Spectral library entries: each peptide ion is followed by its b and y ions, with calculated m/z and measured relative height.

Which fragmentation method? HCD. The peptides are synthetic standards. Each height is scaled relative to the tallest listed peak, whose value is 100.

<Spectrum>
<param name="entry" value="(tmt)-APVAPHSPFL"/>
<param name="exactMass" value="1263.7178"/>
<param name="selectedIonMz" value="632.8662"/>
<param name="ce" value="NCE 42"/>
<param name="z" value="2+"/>
<mz_values>279.1703 301.2073 376.2231 398.2601 401.7423 445.2583 463.2551 493.7847 497.3285 568.3656 665.4184 802.4773</mz_values>
<intensity_values>17.00 37.01 9.00 7.00 7.00 7.00 2.00 2.00 35.01 100.00 5.00 4.00</intensity_values>
<annotation>"y2" "b1" "y3" "b2" "b6^2" "b7^2" "y4" "b8^2" "b3" "b4" "b5" "b6"</annotation>
</Spectrum>

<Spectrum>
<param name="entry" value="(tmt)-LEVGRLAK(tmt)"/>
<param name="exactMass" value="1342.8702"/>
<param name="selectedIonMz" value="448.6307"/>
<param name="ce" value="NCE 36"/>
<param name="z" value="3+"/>
<mz_values>224.1601 280.7021 343.2543 358.7527 376.2757 387.2634 392.7476 436.7976 447.3128 472.2969 484.8082 501.3189 560.3969 571.3653 628.3867 773.5195 784.4879 968.6090 1001.6305</mz_values>
<intensity_values>2.00 2.00 26.00 3.00 60.99 6.00 47.00 56.98 100.00 81.98 7.00 23.00 62.01 36.01 22.00 2.00 1.00 2.00 3.00</intensity_values>
<annotation>"y2^2" "y3^2" "b1" "y4^2" "y1" "y5^2" "b5^2" "y6^2" "y2" "b2" "b7^2" "y7^2" "y3" "b3" "b4" "y5" "b5" "b7" "y7"</annotation>
</Spectrum>

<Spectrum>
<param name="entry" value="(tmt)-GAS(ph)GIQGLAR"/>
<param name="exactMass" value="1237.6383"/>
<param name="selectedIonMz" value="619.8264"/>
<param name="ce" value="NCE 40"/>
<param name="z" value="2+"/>
<mz_values>175.1190 246.1561 287.1917 358.2288 359.2401 416.2616 544.3202 582.2486 657.4042 695.3327 714.4257 880.4127 881.4241</mz_values>
<intensity_values>100.00 14.00 31.01 21.00 7.00 18.99 18.99 3.00 7.00 6.00 31.01 5.00 2.00</intensity_values>
<annotation>"y1" "y2" "b1" "b2" "y3" "y4" "y5" "b4" "y6" "b5" "y7" "b7" "y8"</annotation>
</Spectrum>